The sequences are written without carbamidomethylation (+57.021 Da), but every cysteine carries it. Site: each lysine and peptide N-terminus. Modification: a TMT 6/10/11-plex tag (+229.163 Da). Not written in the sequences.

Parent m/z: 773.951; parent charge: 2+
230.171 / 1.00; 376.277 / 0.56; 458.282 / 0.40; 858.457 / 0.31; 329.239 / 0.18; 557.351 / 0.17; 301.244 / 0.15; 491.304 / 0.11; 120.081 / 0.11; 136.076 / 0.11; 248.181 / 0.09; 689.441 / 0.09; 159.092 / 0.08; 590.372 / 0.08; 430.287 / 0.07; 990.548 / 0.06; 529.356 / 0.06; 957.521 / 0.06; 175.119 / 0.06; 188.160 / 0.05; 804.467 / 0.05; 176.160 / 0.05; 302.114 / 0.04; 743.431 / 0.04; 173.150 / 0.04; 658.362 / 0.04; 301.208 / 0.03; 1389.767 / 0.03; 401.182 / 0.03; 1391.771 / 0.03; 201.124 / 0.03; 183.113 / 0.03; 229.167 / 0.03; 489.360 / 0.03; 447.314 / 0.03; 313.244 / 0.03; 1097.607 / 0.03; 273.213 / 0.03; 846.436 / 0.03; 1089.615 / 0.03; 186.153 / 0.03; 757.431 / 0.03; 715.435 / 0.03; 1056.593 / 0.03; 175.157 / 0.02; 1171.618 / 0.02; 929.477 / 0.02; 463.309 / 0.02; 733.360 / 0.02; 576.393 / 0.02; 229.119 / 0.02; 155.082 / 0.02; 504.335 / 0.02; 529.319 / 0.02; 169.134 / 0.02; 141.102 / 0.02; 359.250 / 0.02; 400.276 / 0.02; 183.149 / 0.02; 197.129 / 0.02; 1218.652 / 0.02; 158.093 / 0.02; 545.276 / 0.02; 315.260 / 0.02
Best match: VEVWDVVDK
Confidence in the match: 0.99
Mods: only the fixed ones | Bonds covered: 8 of 8 | Protein match: Rab-like protein 6 (Rabl6, Q5U3K5) | Residues: 96-104 | Species: Mus musculus | Order not shown by the fragments: none
Peaks accounted for: y1 at 376.277, y2 at 491.304, y3 at 590.372, y4 at 689.441, y5 at 804.467, y6 at 990.548, y7 at 1089.615, y8 at 1218.652, b1 at 329.239, b2 at 458.282, b3 at 557.351, b4 at 743.431, b5 at 858.457, b6 at 957.521, b7 at 1056.593, b8 at 1171.618, y1-17 at 359.250, a1 at 301.244, a2 at 430.287, a3 at 529.356, a4 at 715.435, internal EV-28 at 201.124, internal EV at 229.119, internal WD at 302.114, internal VWD at 401.182, immonium W at 159.092, whole tag at 230.171

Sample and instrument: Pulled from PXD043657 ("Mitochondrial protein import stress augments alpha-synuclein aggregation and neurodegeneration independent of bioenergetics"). Origin (species): Mus musculus. Conditions of this sample: material: spinal cord, Triton X-100 insoluble fraction; extract: 0.5% Triton X-100 insoluble fraction. The peptides result from digestion with trypsin. The instrument used was Orbitrap Fusion Lumos.